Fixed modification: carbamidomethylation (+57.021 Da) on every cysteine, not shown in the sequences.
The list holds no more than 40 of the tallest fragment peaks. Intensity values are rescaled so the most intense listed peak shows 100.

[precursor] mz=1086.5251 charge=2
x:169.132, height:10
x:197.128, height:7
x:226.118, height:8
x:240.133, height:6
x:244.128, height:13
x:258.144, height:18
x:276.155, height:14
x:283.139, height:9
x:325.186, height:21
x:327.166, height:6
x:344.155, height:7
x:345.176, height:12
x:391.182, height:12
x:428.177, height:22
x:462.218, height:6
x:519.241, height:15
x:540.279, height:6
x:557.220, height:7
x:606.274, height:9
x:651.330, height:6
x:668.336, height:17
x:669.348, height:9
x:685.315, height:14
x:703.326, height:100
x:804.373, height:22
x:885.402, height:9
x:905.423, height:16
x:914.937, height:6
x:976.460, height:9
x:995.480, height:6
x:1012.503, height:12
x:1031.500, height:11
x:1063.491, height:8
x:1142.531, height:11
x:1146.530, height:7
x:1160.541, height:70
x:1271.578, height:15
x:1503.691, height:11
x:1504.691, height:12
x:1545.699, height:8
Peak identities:
m/z 276.155: y2 +EK
m/z 391.182: y3 +D
m/z 462.218: y4 +A
m/z 519.241: y5 +G
m/z 606.274: y6 +S
m/z 703.326: y7 +P
m/z 804.373: y8 +T
m/z 905.423: y9 +T
m/z 976.460: y10 +A
m/z 1063.491: y11 +S
m/z 1160.541: y12 +P
m/z 1503.691: y15 +SQQ
m/z 244.128: b2 +DK
m/z 345.176: b3 +T
m/z 1012.503: b9
m/z 258.144: y2-H2O
m/z 685.315: y7-H2O
m/z 1142.531: y12-H2O
m/z 1271.578: y13-NH3
m/z 226.118: b2-H2O
m/z 327.166: b3-H2O
m/z 995.480: b9-NH3
m/z 169.132: internal PV-CO
m/z 197.128: internal PV
m/z 325.186: internal PVQ
m/z 344.155: internal QSQ
m/z 428.177: internal PSGAD
m/z 540.279: internal PVQSQ
m/z 557.220: internal PSGADE
m/z 668.336: internal PVQSQQ
m/z 1504.691: y15 M+1
What it could be: {"DKTPVQSQQPSATTPSGADEK": "99%"}
Modified residues: none; Formula: C89H146N26O37; Error: +0.7 ppm; Explained intensity: 88%; Bond coverage: 14 of 20; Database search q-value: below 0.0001; From protein: 26S proteasome non-ATPase regulatory subunit 2 (Psmd2, Q8VDM4); Measured neutral mass: 2171.036 Da

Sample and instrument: The sample was obtained from Mus musculus. The sample: strain: C57; material: sensorimotor cortex homogenate; treatment: alpha-synuclein preformed fibrils; time: 3 months post-injection; extract: phosphopeptide enrichment (PolyMAC). Protease for the digest: trypsin. Precursors were fragmented using HCD; instrument: Orbitrap Fusion Lumos.